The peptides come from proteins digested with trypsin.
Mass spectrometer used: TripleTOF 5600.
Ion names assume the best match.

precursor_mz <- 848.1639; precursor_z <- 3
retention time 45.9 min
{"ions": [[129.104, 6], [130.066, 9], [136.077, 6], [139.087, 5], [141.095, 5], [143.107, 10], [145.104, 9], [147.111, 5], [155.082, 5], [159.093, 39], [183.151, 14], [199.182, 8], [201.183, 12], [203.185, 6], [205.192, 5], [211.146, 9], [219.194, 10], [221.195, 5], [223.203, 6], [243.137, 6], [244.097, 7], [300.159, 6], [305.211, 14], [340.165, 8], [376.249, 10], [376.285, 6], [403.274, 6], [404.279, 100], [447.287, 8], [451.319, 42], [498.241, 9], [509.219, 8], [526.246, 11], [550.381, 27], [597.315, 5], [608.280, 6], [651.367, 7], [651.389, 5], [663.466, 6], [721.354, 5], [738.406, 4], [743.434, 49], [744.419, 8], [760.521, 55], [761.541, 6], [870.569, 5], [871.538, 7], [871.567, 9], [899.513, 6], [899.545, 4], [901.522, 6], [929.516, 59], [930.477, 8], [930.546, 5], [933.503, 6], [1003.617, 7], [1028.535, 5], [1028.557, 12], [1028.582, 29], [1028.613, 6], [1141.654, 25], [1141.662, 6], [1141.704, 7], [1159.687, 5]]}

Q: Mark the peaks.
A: 159.093 W immonium; 305.211 whole tag; 376.285 a1; 404.279 b1; 451.319 y1; 550.381 y2; 663.466 y3; 743.434 b5; 760.521 y4; 871.567 y5-NH3; 901.522 a6; 929.516 b6; 1003.617 y6; 1028.582 b7; 1141.662 b8; 1141.704 y8-H2O; 1159.687 y8

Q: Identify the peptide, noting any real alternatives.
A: (itraq8)-VPAGNWVLIEGVDQPIVK(itraq8)
Probability: 0.99
Other candidates: none

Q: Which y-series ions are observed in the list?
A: y1, y2, y3, y4, y6 and y8.

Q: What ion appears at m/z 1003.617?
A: m/z 1003.617 = y6; the last 6 residues (DQPIVK), charge 1+.

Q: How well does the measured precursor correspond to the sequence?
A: With a calculated m/z of 848.1666, the error comes to -3.2 ppm.

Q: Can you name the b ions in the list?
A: b1, b5, b6, b7 and b8.